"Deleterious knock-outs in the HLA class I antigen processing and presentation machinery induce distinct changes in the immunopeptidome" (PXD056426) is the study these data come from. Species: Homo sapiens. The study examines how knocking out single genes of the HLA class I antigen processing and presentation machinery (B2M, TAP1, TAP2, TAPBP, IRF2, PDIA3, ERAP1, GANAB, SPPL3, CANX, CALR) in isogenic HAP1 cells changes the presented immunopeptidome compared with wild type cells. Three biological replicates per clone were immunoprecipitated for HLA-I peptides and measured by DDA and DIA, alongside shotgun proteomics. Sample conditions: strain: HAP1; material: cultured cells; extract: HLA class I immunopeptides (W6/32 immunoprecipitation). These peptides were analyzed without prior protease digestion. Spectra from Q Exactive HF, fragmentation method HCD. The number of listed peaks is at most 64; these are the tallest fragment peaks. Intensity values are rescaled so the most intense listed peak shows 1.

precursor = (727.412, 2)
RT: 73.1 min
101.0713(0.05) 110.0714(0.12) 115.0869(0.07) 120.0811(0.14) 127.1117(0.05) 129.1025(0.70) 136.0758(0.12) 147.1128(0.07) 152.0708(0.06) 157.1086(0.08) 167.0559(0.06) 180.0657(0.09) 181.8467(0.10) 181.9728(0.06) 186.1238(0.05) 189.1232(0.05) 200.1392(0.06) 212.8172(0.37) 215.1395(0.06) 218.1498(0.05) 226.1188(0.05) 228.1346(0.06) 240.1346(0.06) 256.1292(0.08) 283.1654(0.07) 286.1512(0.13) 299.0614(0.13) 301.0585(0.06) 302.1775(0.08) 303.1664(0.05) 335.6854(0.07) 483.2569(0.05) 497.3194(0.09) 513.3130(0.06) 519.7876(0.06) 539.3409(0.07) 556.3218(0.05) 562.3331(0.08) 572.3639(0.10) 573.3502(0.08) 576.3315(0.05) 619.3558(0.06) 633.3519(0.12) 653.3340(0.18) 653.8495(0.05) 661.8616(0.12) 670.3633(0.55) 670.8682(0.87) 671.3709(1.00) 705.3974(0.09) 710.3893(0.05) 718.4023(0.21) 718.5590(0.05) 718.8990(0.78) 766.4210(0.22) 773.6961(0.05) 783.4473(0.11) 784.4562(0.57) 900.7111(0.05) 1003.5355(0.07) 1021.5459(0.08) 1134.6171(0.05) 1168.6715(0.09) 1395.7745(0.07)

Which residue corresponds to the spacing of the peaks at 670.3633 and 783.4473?
Between the peaks lies a gap of 113.0840, matching leucine or isoleucine (L/I), for which the residue mass is 113.0841.

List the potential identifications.
#1 REIRDIPGTLNGL (very high)

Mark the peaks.
189.1232 [y2]; 200.1392 [internal LN-CO]; 215.1395 [internal TL]; 228.1346 [internal LN]; 256.1292 [internal PGT]; 286.1512 [b2]; 303.1664 [y3]; 483.2569 [internal PGTLN]; 519.7876 [b9^2]; 576.3315 [b10^2]; 633.3519 [b11^2]; 653.3340 [b5-NH3]; 661.8616 [b12^2]; 670.3633 [b5]; 671.3709 [y7]; 718.4023 [parent-H2O^2]; 718.8990 [parent-NH3^2]; 766.4210 [b6-NH3]; 783.4473 [b6]; 784.4562 [y8]; 1021.5459 [b9-NH3]; 1134.6171 [b10-NH3]; 1168.6715 [y11]

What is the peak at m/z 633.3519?
At m/z 633.3519: b11^2, corresponding to the first 11 residues (REIRDIPGTLN), charge 2+.

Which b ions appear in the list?
b2, b5, b6, b9, b10, b11 and b12.

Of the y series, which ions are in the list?
y2, y3, y7, y8 and y11.